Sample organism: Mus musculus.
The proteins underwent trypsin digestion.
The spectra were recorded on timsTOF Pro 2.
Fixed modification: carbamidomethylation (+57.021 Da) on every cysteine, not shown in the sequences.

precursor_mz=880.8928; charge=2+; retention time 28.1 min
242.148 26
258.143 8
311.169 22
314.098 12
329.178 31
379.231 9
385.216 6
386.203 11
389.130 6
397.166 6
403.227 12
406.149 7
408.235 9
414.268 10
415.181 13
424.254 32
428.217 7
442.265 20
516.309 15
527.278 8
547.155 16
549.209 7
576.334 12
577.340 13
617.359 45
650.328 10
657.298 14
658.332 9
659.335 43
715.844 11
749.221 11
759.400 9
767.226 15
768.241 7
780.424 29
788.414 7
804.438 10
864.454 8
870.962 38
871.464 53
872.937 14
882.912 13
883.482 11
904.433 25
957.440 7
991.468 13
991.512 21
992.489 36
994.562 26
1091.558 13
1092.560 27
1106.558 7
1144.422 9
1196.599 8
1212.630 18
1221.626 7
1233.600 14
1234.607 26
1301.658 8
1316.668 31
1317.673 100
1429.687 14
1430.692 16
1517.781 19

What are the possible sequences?
DSEGCW(diox)ITYTLQQK (confidence 90%)

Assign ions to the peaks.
[(258.143, "y2-NH3"), (314.098, "b3-H2O"), (385.216, "y3-H2O"), (386.203, "y3-NH3"), (389.130, "b4"), (403.227, "y3"), (516.309, "y4"), (549.209, "internal GCW(diox)I"), (617.359, "y5"), (749.221, "b6-H2O"), (767.226, "b6"), (780.424, "y6"), (864.454, "y7-NH3"), (994.562, "y8"), (1144.422, "b9"), (1212.630, "y9"), (1429.687, "y11"), (1430.692, "y11 13C")]

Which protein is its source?
Integrin beta-2 (Itgb2, P11835), residues 668 to 681.

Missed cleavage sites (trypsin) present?
It has none.

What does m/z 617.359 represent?
m/z 617.359 is identified as y5, representing the last 5 residues (TLQQK), charge 1+.